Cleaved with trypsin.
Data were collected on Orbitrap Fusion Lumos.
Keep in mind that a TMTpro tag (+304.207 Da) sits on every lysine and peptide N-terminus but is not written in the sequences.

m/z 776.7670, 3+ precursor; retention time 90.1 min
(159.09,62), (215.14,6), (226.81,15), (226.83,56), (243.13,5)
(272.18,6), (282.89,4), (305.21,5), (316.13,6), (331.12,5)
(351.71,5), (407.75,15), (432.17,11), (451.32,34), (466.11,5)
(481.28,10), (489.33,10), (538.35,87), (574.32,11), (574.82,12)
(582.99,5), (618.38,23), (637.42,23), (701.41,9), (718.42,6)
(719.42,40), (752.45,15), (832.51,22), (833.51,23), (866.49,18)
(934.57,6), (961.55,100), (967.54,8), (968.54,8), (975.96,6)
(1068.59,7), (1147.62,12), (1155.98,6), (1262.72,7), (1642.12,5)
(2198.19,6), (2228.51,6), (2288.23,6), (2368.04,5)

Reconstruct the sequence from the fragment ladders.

Since the precursor at m/z 776.7670 has charge 3+, its neutral mass is 2327.279 Da.

From the C-terminus, the y series, with water plus one proton (19.018) as its origin:
y1 451.32: +432.30 = K(+304.21)
y2 538.35: +87.03 = S
y3 637.42: +99.07 = V
y4 752.45: +115.03 = D
y5 866.49: +114.04 = N
y6 967.54: +101.05 = T
y7 1068.59: +101.05 = T
Subtracting the last y ion from MH+: 1259.70 = an unread stretch

Starting from a proton (1.007), the b series reads from the N-terminus:
b2 489.33: +488.32 = a gap that may be A + L/I, after taking off the terminal +304.21 (this step gives no order)
b3 618.38: +129.05 = E
b4 719.42: +101.04 = T
b5 832.51: +113.09 = L/I
b6 961.55: +129.04 = E
b7 1147.62: +186.07 = W

Joining the ladders at b 1147.62 and y 1068.59: 113.08 = L/I

These steps get as far as [gap 488.32]ETLEWLTTNDVSK, leaving the gaps open. Read L as L or I.

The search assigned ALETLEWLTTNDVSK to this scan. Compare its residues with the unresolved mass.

488.32 = [TMTpro]-AL (calculated 488.328)
The whole peptide comes to 2327.287 Da, against 2327.279 measured.

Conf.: 99%
Assigned peaks: immonium W 159.09; int(TL) 215.14; int(LE) 243.13; tag ion 305.21; int(EW) 316.13; int(TND) 331.12; int(TTND) 432.17; y1 451.32; b2 489.33; y2 538.35; b3 618.38; y3 637.42; b4-H2O 701.41; b4 719.42; y4 752.45; b5 832.51; b5 isotope 833.51; y5 866.49; b6 961.55; y6 967.54; y6 isotope 968.54; y7 1068.59; b7 1147.62